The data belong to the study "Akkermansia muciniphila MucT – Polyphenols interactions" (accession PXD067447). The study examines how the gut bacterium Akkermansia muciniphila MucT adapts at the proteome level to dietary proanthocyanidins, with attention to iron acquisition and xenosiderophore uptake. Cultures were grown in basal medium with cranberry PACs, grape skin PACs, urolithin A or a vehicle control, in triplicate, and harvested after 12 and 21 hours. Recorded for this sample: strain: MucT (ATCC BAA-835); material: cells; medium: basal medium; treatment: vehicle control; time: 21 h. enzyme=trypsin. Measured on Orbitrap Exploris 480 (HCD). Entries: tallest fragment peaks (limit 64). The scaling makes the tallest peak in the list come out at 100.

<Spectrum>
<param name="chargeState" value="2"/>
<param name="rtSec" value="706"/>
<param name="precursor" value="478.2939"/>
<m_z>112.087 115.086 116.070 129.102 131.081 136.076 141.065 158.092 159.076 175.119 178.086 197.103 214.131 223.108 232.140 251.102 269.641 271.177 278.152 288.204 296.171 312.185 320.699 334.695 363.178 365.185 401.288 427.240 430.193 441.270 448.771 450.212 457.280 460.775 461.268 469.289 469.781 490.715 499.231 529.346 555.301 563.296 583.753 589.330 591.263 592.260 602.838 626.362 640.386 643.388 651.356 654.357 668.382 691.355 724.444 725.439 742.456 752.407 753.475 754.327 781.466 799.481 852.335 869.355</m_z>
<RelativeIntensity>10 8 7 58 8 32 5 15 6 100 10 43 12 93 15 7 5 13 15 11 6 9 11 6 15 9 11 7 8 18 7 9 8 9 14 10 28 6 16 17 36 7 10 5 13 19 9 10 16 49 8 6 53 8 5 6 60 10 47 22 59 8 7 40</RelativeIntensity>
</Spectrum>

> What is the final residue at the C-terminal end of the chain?
R, arginine.

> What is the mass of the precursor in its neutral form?
It is 954.573 Da, since (m/z − 1.00728) × 2 gives that value.

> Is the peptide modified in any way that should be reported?
Negative.

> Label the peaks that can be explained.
{"y1 +R": 175.12, "y2 +I": 288.20, "y3 +L": 401.29, "y4 +Q": 529.35, "y5 +N": 643.39, "y6 +V": 742.46, "b2 +GR": 214.13, "b4 +VN": 427.24, "b5 +Q": 555.30, "b5^2": 278.15, "b6 +L": 668.38, "b6^2": 334.70, "b7 +I": 781.47, "y1-NH3": 158.09, "y2-NH3": 271.18, "y5-NH3": 626.36, "y7-NH3^2": 441.27, "b2-NH3": 197.10, "b3-NH3": 296.17, "b5-NH3^2": 269.64, "b6-NH3": 651.36, "a6": 640.39, "a7": 753.48, "prec-H2O^2": 469.29, "prec-NH3^2": 469.78, "immonium R-NH3": 112.09}

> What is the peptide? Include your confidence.
GRVNQLIR (confident)
Looks chimeric with: SYGEKDYNNMGR/3 at m/z 478.54, with y2 232.14, b2 251.10, y3 363.18, y5 591.26, y6 754.33, y7 869.36